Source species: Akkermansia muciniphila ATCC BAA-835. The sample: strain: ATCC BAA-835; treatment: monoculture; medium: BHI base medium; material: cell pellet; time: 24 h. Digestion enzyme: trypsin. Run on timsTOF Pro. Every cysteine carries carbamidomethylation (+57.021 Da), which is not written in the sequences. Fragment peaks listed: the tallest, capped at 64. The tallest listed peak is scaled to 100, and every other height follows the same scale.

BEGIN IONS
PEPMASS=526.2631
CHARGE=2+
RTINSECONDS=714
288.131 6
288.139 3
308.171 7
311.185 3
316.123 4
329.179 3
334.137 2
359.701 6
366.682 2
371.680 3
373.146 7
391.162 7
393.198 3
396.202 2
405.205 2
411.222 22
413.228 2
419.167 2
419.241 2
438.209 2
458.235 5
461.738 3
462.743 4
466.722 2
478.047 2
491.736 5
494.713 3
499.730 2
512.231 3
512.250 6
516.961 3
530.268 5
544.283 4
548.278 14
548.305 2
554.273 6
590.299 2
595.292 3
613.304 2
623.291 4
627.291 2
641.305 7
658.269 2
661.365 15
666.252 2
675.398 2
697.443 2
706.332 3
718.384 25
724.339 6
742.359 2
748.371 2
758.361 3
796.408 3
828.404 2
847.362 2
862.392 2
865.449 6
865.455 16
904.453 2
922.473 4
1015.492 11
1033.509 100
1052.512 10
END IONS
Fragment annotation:
y3 +TYK: 411.222
y4 +H: 548.278
y5 +I: 661.365
y6 +G: 718.384
y6²⁺: 359.701
y7 +F: 865.455
y8 +G: 922.473
y8²⁺: 461.738
b3 +EGF: 334.137
b4 +G: 391.162
b6 +IH: 641.305
b7 +T: 742.359
b7²⁺: 371.680
y4-H2O: 530.268
y8-H2O: 904.453
b4-H2O: 373.146
b6-H2O: 623.291
b7-H2O: 724.339
a6: 613.304
internal-GIH: 308.171
Call: EGFGIHTYK
Confidence: very high
PTMs: none
Formula: C49H70N12O14
Calculated mass: 1050.5134 Da
Share of listed intensity explained: 40%
Bond coverage: 7 of 8
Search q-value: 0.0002
Source protein: Catalase (Amuc_2070, B2UPA8)
Observed mass: 1050.512 Da
Order taken from the database: Y8-K9